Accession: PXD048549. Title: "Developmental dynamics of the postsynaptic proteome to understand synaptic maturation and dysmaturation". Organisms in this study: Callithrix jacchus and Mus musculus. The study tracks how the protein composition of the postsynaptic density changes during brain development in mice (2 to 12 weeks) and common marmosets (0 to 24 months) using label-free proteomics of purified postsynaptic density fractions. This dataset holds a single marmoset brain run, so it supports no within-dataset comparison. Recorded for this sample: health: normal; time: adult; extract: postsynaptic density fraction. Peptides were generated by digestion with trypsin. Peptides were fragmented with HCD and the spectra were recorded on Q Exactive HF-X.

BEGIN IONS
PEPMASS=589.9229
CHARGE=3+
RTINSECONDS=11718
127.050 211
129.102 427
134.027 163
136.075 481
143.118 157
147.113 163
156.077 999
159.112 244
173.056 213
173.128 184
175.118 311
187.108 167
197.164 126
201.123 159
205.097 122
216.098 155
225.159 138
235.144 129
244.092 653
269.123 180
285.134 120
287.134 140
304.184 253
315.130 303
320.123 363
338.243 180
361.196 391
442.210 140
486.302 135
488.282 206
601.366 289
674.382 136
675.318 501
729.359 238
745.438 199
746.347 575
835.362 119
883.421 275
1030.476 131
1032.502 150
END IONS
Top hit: GDAAVYC[+58.0055]FHAGAGEWR
Confidence: 99%
Monoisotopic mass: 1766.7471 Da | Precursor mass error: -0.1 ppm | Bond coverage: 9 of 15 | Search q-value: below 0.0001 | Organism: Callithrix jacchus | Precursor neutral mass: 1766.747 Da
Ion assignments:
m/z 136.075: Imm-Y
m/z 173.056: b2+
m/z 175.118: y1+
m/z 216.098: a3+
m/z 244.092: b3+
m/z 285.134: internal FH
m/z 287.134: a4+
m/z 315.130: b4+
m/z 361.196: y2+
m/z 442.210: y8++
m/z 675.318: y6+
m/z 746.347: y7+
m/z 883.421: y8+
m/z 1030.476: y9+